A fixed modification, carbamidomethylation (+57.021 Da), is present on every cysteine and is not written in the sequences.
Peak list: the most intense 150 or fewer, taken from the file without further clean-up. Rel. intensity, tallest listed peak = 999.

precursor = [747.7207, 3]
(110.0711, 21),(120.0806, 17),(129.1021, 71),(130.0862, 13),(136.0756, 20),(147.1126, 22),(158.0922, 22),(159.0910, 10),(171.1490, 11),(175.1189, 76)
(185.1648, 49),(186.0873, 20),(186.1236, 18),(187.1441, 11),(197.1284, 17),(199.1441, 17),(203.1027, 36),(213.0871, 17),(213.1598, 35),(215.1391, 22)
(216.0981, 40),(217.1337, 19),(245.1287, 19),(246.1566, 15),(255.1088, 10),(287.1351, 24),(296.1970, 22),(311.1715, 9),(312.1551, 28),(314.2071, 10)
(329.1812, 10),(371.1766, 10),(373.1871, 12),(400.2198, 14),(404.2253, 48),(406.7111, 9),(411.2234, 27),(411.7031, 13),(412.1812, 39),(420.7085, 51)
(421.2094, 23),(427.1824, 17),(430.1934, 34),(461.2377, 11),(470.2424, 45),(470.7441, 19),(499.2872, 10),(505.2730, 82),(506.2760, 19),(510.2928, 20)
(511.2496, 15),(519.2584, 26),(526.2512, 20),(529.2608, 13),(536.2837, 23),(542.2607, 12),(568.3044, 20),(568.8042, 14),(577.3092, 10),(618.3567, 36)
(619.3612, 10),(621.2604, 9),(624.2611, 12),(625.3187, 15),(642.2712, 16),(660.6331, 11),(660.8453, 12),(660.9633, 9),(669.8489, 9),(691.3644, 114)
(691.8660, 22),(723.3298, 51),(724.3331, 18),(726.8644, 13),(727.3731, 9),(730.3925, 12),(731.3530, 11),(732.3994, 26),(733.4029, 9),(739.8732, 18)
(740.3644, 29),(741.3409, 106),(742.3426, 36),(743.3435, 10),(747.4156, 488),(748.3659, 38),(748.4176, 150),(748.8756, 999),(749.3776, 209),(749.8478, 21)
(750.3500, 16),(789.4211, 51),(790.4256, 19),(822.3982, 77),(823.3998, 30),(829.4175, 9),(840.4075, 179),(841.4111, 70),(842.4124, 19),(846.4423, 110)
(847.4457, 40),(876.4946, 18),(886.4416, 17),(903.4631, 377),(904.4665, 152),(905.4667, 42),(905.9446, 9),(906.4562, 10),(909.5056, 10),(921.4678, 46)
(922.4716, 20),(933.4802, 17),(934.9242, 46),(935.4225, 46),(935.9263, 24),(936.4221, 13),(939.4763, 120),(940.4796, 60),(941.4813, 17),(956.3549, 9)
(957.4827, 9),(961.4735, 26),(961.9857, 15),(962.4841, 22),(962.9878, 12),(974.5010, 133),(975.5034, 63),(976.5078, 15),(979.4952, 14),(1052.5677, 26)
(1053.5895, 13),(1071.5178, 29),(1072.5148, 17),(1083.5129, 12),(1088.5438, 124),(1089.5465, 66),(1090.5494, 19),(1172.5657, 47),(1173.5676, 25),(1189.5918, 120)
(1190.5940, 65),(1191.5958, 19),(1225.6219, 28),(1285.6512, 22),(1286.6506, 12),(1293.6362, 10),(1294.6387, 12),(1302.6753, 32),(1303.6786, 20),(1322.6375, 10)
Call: EGKDPDVVVITNAGGGNLTGTAR
Chance of being right: 99%
Competing matches: -
Modified residues: none
Formula: C93H157N29O35
Calculated mass: 2240.1397 Da
Measured neutral mass: 2240.140 Da
Residues the ladder does not order: E1-D4, P5-D6, G20-T21
Identified fragments: [(158.0922, "y1-NH3"), (171.1490, "internal VV-CO"), (175.1189, "y1"), (185.1648, "internal VI-CO"), (186.0873, "internal NA"), (186.1236, "internal GK"), (187.1441, "internal IT-CO"), (197.1284, "internal IT-H2O"), (199.1441, "internal VV"), (213.0871, "internal DP"), (213.1598, "internal VI"), (215.1391, "internal IT"), (216.0981, "internal TN"), (246.1566, "y2"), (287.1351, "internal TNA"), (296.1970, "internal VIT-H2O"), (311.1715, "internal ITN-H2O"), (312.1551, "internal PDV"), (314.2071, "internal VIT"), (329.1812, "internal ITN"), (371.1766, "b7^2"), (400.2198, "internal ITNA"), (404.2253, "y4"), (411.2234, "internal PDVV"), (411.7031, "b8-H2O^2"), (412.1812, "b4-H2O"), (420.7085, "b8^2"), (421.2094, "b8^2 isotope"), (427.1824, "internal DPDV"), (430.1934, "b4"), (461.2377, "b9-H2O^2"), (470.2424, "b9^2"), (470.7441, "b9^2 isotope"), (505.2730, "y5"), (506.2760, "y5 isotope"), (510.2928, "internal PDVVV"), (568.3044, "b11-H2O^2"), (568.8042, "b11-H2O^2 isotope"), (577.3092, "b11^2"), (618.3567, "y6"), (619.3612, "y6 isotope"), (624.2611, "b6-H2O"), (625.3187, "b12-H2O^2"), (642.2712, "b6"), (660.8453, "b13-H2O^2"), (669.8489, "b13^2"), (723.3298, "b7-H2O"), (724.3331, "b7-H2O isotope"), (726.8644, "b15^2"), (732.3994, "y7"), (733.4029, "y7 isotope"), (741.3409, "b7"), (742.3426, "b7 isotope"), (743.3435, "b7 2nd isotope"), (789.4211, "y8"), (790.4256, "y8 isotope"), (822.3982, "b8-H2O"), (823.3998, "b8-H2O isotope"), (829.4175, "y9-NH3"), (840.4075, "b8"), (841.4111, "b8 isotope"), (842.4124, "b8 2nd isotope"), (846.4423, "y9"), (847.4457, "y9 isotope"), (886.4416, "y10-NH3"), (903.4631, "y10"), (904.4665, "y10 isotope"), (905.4667, "y10 2nd isotope"), (921.4678, "b9-H2O"), (922.4716, "b9-H2O isotope"), (939.4763, "b9"), (940.4796, "b9 isotope"), (941.4813, "b9 2nd isotope"), (957.4827, "y11-NH3"), (974.5010, "y11"), (975.5034, "y11 isotope"), (976.5078, "y11 2nd isotope"), (1052.5677, "b10"), (1071.5178, "y12-NH3"), (1072.5148, "y12-NH3 isotope"), (1088.5438, "y12"), (1089.5465, "y12 isotope"), (1090.5494, "y12 2nd isotope"), (1172.5657, "y13-NH3"), (1173.5676, "y13-NH3 isotope"), (1189.5918, "y13"), (1190.5940, "y13 isotope"), (1191.5958, "y13 2nd isotope"), (1285.6512, "y14-NH3"), (1286.6506, "y14-NH3 isotope"), (1302.6753, "y14"), (1303.6786, "y14 isotope")]

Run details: Digest: trypsin. The spectra come from Orbitrap Exploris 480, and fragmentation was by HCD.